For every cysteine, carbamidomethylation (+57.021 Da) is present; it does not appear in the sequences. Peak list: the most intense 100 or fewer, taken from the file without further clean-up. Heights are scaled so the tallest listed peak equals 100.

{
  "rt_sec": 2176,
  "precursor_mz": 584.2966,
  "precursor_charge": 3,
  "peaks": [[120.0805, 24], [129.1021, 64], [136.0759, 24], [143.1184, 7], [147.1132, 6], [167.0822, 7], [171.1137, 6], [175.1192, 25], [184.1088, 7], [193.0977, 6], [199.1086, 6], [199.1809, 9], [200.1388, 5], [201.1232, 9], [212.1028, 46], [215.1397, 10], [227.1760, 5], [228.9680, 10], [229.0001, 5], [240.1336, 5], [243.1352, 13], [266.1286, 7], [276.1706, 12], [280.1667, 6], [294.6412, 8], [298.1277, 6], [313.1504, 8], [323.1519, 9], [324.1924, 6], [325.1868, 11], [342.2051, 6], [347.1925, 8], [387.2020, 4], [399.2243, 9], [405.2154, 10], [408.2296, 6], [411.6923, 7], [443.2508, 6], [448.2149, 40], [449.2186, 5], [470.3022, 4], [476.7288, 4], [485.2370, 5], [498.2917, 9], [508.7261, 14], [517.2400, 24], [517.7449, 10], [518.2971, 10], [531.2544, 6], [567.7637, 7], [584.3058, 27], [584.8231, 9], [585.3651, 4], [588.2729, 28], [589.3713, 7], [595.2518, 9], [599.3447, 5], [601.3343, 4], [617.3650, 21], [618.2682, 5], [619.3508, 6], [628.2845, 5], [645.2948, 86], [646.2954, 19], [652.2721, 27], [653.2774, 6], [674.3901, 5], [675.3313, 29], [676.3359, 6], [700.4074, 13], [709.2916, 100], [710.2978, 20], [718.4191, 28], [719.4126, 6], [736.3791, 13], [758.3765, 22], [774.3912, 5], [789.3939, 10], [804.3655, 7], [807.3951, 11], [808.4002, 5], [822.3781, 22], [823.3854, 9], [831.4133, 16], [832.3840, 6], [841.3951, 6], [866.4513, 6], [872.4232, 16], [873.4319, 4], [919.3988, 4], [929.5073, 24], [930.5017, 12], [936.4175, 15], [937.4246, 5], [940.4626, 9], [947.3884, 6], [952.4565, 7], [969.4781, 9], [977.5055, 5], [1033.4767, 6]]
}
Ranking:
1) FKELVTPNLGGM[Oxidation]GSER	99%
Modified residues: oxidation on M12; Molecular formula: C75H123N21O25S; Precursor error: -2.3 ppm; Share of listed intensity explained: 66%; Bond coverage: 12 of 15; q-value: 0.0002; Precursor neutral mass: 1749.868 Da; Residues whose order the peaks leave open: F1-K2, G13-E15
Identified fragments: immonium F 120.0805; internal LG-CO 143.1184; internal LG 171.1137; y1 175.1192; internal PN-CO 184.1088; internal TP 199.1086; internal VT 201.1232; internal PN 212.1028; internal EL-CO 215.1397; internal EL 243.1352; y5-CH4SO++ 266.1286; b2 276.1706; y5++ 298.1277; internal TPN 313.1504; internal ELV-H2O 324.1924; internal PNL 325.1868; internal ELV 342.2051; b3-H2O 387.2020; b3 405.2154; y8++ 411.6923; internal ELVT 443.2508; y4 448.2149; y4 13C 449.2186; y10-NH3++ 508.7261; y10++ 517.2400; y10++ 13C 517.7449; b4 518.2971; y5-CH4SO 531.2544; y11++ 567.7637; y6-CH4SO 588.2729; a5 589.3713; y5 595.2518; b5 617.3650; y7-CH4SO 645.2948; y7-CH4SO 13C 646.2954; y6 652.2721; y6 13C 653.2774; b6-H2O 700.4074; y7 709.2916; y7 13C 710.2978; b6 718.4191; y8-CH4SO 758.3765; y8-H2O 804.3655; y8 822.3781; y8 13C 823.3854; y9-CH4SO 872.4232; y9-CH4SO 13C 873.4319; y9-NH3 919.3988; b8 929.5073; y9 936.4175; y9 13C 937.4246; y10-CH4SO 969.4781; y10 1033.4767

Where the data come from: Experimental condition: organism: Metallosphaera javensis and Candidatus Micrarchaeota ARM-1; material: whole cells; treatment: co-culture with symbiont ARM-1. Protein cleavage by trypsin. The spectra come from Orbitrap Exploris 480, and fragmentation was by HCD.